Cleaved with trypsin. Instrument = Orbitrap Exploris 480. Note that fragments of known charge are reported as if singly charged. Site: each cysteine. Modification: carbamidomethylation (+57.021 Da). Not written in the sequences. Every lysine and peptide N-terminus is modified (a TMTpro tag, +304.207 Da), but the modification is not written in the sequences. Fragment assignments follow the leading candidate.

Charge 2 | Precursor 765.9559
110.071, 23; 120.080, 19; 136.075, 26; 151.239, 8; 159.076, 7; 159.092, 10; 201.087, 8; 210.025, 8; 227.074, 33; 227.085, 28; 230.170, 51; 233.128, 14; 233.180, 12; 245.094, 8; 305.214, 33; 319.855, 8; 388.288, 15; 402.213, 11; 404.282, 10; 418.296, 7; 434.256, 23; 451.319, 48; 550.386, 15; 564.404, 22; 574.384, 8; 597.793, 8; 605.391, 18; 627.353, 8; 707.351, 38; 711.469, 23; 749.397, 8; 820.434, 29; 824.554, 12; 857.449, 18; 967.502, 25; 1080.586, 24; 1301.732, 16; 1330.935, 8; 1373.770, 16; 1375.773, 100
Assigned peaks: 120.08 -> immonium F; 305.21 -> whole tag; 434.26 -> b1; 451.32 -> y1; 564.40 -> y2; 707.35 -> b4; 711.47 -> y3; 820.43 -> b5; 824.55 -> y4; 967.50 -> b6; 1080.59 -> b7
Sequence: EGTDLFLK [very high, 98%]
PTMs: only the fixed ones; Calculated monoisotopic mass: 1529.8950 Da; Bond coverage: 5 of 7; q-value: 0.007; Neutral mass: 1529.897 Da; Order not shown by the fragments: G2-D4